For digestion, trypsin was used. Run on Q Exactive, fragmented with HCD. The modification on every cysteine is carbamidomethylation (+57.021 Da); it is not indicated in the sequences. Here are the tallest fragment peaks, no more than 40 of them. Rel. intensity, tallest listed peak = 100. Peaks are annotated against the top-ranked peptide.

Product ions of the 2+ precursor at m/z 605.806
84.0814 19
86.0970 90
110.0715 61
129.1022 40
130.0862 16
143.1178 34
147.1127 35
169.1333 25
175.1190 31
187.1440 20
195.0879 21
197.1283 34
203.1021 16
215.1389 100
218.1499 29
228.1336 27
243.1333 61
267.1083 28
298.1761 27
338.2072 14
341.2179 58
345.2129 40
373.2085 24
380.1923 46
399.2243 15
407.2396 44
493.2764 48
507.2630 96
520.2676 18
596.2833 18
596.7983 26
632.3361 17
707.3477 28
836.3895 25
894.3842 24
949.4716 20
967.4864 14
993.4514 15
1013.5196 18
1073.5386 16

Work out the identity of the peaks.
147.1127	y1 +K
218.1499	y2 +A
1073.5386	y10
195.0879	b2 +HG
894.3842	b8
993.4514	b9 +V
129.1022	y1-H2O
130.0862	y1-NH3
596.7983	precursor-H2O++
84.0814	K-NH3 immonium
110.0715	H immonium

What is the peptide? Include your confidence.
1) HGEQQGWAVAK [90%]

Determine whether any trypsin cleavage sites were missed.
It has none.

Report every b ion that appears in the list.
b2, b8 and b9.

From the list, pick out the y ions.
y1, y2 and y10.